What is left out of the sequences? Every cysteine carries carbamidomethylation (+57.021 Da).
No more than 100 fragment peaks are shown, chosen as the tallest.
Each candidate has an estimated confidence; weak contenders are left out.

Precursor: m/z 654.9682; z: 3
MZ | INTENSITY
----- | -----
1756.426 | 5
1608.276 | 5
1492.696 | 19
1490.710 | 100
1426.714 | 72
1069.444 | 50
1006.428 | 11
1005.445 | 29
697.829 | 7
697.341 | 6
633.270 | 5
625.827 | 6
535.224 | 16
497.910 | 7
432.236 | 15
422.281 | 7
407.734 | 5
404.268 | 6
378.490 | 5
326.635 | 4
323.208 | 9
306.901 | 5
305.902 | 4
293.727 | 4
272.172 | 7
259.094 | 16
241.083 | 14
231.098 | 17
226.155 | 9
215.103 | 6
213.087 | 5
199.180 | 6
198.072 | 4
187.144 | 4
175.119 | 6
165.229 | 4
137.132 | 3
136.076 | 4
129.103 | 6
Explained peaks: 175.119 -> y1 +R, 432.236 -> y3 +WA, 1069.444 -> y8, 535.224 -> y8²⁺, 697.341 -> y11²⁺ +PKV, 1490.710 -> y12 +P, 259.094 -> b2 +EE, 1005.445 -> y8-CH4SO, 1426.714 -> y12-CH4SO, 241.083 -> b2-H2O, 231.098 -> a2, 213.087 -> int(DP), 215.103 -> int(VD), 226.155 -> int(PK), 323.208 -> int(PPK), 136.076 -> imm. Y
Match: EEVDPPKVPM(ox)DYDWAR - strong
Modifications: oxidation on M10; Elemental formula: C87H127N21O29S; Error: -0.1 ppm; Backbone bonds with an ion: 6 of 15; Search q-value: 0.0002; Protein: ATP-citrate synthase (LOC113505697, A0A7E5WTZ2); Position in protein: 803-818; Taxon: Trichoplusia ni; Neutral mass: 1961.883 Da

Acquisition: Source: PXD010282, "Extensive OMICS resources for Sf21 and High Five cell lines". Species listed for the study: Spodoptera frugiperda and Trichoplusia ni. Sample conditions: strain: High Five; material: cells; extract: tryptic peptides, high pH reversed-phase prefractionated; method: MaxQuant Andromeda peak list, HCD FTMS. The sample was digested using trypsin. The peak lists were processed by MaxQuant, which moves fragments of known charge to their 1+ m/z.